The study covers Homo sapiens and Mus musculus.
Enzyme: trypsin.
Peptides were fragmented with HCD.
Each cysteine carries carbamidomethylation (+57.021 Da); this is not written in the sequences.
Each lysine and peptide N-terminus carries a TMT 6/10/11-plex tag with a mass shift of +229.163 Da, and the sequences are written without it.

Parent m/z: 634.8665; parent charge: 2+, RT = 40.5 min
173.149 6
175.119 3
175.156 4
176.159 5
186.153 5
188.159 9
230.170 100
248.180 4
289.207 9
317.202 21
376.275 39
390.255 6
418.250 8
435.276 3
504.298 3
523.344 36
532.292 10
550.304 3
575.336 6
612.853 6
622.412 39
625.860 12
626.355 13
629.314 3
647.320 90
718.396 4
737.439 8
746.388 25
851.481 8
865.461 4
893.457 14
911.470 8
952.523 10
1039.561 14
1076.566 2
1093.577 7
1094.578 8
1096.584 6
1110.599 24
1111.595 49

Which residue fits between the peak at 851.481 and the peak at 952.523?
The step is 101.042; threonine (T) has residue mass 101.048 and matches it.

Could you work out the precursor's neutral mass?
Take the m/z, subtract 1.00728, multiply what remains by 2, and you get 1267.718 Da.

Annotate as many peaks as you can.
intact tag 230.170 | b4 647.320 | y1 376.275 | y3 622.412 | y2 523.344 | b5 746.388 | b1 317.202 | b6 893.457 | precursor-NH3²⁺ 626.355 | precursor-H2O²⁺ 625.860 | b3 532.292 | y6 952.523 | a1 289.207 | y4 737.439 | b2 418.250 | y5 851.481 | a2 390.255 | a6 865.461 | a5 718.396 | a3 504.298 | b4-H2O 629.314

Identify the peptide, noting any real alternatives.
STNDVFK - 0.99